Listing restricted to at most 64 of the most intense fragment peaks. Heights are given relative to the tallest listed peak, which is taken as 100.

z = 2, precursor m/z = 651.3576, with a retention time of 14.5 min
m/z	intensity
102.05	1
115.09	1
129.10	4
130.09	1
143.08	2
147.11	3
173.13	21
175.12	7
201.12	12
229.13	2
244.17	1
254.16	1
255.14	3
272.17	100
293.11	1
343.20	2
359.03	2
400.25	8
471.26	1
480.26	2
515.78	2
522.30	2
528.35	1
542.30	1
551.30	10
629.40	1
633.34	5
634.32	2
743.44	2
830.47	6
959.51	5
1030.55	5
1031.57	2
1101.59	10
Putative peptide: TVAAESNTKPGVK (secure)
PTMs: none
Monoisotopic mass: 1300.6987 Da
Precursor error: +1.5 ppm
Backbone bonds with an ion: 9 of 12
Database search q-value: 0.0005
Organism: Marchantia polymorpha
Stretches of unproven order: T1-V2, P10-V12
Interpreted peaks:
E immonium 102.05
int. AA-CO 115.09
y1-H2O 129.10
y1-NH3 130.09
int. AA 143.08
y1 147.11
a2 173.13
b2 201.12
a3 244.17
b4 343.20
y4 400.25
y9++ 480.26
y10++ 515.78
y5 528.35
y11-H2O++ 542.30
y11++ 551.30
y6 629.40
y7 743.44
y8 830.47
y9 959.51
y10 1030.55
y11 1101.59

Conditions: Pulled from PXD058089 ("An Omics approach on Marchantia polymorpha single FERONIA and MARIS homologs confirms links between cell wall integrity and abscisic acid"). The biological source of the sample is Marchantia polymorpha. Experimental condition: run type: fraction series; material: thallus with rhizoids; pooled conditions: Tak-1, Tak-2, Mpfer-1, Mpmri-1; extract: strong cation exchange fractionation; fraction: SCX fraction 5. Peptides were generated by digestion with trypsin. MS/MS on Q Exactive Plus, fragmentation by HCD.